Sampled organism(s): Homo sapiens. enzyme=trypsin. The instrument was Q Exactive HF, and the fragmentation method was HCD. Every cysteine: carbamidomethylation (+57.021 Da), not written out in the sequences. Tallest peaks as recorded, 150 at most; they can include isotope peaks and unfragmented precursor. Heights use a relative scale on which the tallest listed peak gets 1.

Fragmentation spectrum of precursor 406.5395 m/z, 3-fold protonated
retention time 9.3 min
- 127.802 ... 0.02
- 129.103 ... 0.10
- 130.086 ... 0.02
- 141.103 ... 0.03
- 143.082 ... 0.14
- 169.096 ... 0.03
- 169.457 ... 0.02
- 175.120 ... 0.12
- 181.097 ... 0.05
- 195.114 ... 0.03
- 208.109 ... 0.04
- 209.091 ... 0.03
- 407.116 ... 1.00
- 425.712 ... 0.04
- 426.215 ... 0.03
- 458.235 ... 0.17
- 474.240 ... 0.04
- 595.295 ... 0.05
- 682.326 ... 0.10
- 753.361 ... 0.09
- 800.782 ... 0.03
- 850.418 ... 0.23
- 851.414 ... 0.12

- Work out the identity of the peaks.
  175.120: y1
458.235: y4
595.295: y5
682.326: y6
753.361: y7
850.418: y8
425.712: y8^2+
474.240: y9^2+
143.082: b2
141.103: int PA-CO
169.096: int PA
195.114: int PP
426.215: y8^2+ 13C
851.414: y8 13C

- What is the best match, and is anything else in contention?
  #1 AAQPPASHGPER - 99%